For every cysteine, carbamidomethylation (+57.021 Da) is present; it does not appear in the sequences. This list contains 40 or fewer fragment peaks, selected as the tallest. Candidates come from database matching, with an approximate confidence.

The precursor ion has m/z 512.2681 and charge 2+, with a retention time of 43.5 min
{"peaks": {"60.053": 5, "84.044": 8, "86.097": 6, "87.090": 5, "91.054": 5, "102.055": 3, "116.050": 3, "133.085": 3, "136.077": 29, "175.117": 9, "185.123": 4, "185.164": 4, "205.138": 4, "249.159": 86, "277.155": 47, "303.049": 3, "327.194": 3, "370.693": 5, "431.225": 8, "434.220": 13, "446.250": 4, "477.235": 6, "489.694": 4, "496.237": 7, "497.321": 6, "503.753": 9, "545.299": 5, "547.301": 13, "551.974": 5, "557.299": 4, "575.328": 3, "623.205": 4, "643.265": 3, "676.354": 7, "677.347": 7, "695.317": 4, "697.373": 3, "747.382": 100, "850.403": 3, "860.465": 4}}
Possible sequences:
1. YIAEICVR - firm, 99%
Elemental formula: C45H74N12O13S
Precursor error: -0.2 ppm
Backbone bonds with an ion: 6 of 7
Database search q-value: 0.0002
Precursor neutral mass: 1022.522 Da
Order taken from the database: C6-V7
Marked peaks: y6 (747.38), a2 (249.16), b2 (277.16), Y immonium (136.08), y3 (434.22), y4 (547.30), precursor-NH3++ (503.75), y1 (175.12), E-H2O immonium (84.04), y5 (676.35), b4 (477.24), L/I immonium (86.10), y7 (860.47), E immonium (102.06)

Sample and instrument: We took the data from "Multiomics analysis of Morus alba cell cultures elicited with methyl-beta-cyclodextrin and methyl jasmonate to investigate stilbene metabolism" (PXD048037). Origin (species): Morus alba. The sample: material: suspension culture cells; extract: total protein, phenol extraction, tryptic digest; time: 72 h. Enzyme: trypsin. The fragmentation method was CID, and the measurements were made on 6550 iFunnel Q-TOF LC/MS.